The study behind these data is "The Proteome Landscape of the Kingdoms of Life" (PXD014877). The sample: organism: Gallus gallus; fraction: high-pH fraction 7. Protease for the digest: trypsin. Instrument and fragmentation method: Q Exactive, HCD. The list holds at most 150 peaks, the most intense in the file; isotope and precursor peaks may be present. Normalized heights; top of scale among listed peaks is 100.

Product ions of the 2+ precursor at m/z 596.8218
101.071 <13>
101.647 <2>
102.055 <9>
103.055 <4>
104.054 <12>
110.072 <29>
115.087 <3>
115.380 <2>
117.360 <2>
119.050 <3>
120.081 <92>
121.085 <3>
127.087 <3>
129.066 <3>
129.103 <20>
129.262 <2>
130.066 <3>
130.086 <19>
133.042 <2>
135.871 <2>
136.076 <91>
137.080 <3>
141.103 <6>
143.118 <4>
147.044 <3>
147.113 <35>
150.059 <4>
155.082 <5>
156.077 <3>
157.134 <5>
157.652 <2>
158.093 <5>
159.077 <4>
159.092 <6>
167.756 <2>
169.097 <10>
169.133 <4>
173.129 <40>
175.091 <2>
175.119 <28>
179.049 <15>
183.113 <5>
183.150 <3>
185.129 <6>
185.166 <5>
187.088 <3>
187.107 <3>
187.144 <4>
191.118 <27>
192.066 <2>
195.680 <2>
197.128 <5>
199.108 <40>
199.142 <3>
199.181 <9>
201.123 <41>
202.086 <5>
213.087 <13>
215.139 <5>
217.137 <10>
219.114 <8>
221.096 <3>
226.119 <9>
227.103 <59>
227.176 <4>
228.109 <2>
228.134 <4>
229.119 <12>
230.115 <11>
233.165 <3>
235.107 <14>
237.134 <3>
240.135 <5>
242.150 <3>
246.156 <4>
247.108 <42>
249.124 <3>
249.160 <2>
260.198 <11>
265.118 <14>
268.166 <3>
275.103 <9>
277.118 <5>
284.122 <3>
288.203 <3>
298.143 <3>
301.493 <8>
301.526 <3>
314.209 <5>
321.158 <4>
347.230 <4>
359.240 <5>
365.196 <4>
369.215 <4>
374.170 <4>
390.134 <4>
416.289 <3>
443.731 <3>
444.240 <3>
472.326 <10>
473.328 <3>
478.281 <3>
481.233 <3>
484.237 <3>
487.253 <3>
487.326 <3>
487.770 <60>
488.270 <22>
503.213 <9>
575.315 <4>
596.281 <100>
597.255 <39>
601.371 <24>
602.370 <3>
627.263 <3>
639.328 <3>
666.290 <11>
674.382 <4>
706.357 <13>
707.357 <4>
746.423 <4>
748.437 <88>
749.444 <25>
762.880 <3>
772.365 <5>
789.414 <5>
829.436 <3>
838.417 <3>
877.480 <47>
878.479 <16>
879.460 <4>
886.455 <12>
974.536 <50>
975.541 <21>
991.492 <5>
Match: FAPEFEILAR 0.75; FAPEFELLAR 0.25
Observed mass: 1191.629 Da
Annotated peaks, taking the likeliest candidate: immonium E 102.06, immonium F 120.08, immonium F iso1 121.09, y1-NH3 158.09, y1 175.12, a2 191.12, b2 219.11, y2 246.16, y3 359.24, internal-PEF 374.17, y4 472.33, y4 iso1 473.33, y8²⁺ 487.77, y8²⁺ iso1 488.27, internal-PEFE 503.21, y5 601.37, y5 iso1 602.37, y6 748.44, y6 iso1 749.44, y7 877.48, y7 iso1 878.48, y8 974.54, y8 iso1 975.54